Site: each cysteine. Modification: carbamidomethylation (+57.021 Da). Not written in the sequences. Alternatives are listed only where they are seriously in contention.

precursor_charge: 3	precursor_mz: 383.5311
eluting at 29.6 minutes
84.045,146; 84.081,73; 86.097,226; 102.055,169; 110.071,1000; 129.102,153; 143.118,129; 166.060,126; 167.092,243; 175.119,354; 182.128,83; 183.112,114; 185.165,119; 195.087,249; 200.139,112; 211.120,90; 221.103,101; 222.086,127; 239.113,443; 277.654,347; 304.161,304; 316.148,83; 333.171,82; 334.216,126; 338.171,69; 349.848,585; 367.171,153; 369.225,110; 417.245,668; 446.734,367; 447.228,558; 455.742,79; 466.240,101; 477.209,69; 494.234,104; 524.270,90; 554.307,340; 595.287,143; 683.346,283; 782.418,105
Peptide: THQVEHLER
Estimated probability: 99%
Runners-up: none
PTMs: none
Calculated monoisotopic mass: 1147.5734 Da
Matched intensity: 78%
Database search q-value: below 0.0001
From protein: SPOR domain-containing protein (RAM_06045, A0A9R0U6K1)
Protein's organism: Amycolatopsis mediterranei
Precursor neutral mass: 1147.571 Da
Residues whose order the peaks leave open: none
Peaks accounted for: 175.119 = y1 +R, 304.161 = y2 +E, 417.245 = y3 +L, 554.307 = y4 +H, 277.654 = y4 2+, 683.346 = y5 +E, 782.418 = y6 +V, 455.742 = y7 2+ +Q, 524.270 = y8 2+ +H, 349.848 = y8 3+, 239.113 = b2 +TH, 367.171 = b3 +Q, 466.240 = b4 +V, 595.287 = b5 +E, 333.171 = y5-H2O 2+, 446.734 = y7-H2O 2+, 447.228 = y7-NH3 2+, 221.103 = b2-H2O, 211.120 = a2, 494.234 = HQVE internal, 84.045 = imm. E-H2O, 86.097 = imm. L/I, 102.055 = imm. E, 110.071 = imm. H

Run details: The sample under study is from Amycolatopsis mediterranei S699. The peptides result from digestion with trypsin. MS/MS acquired on Q Exactive.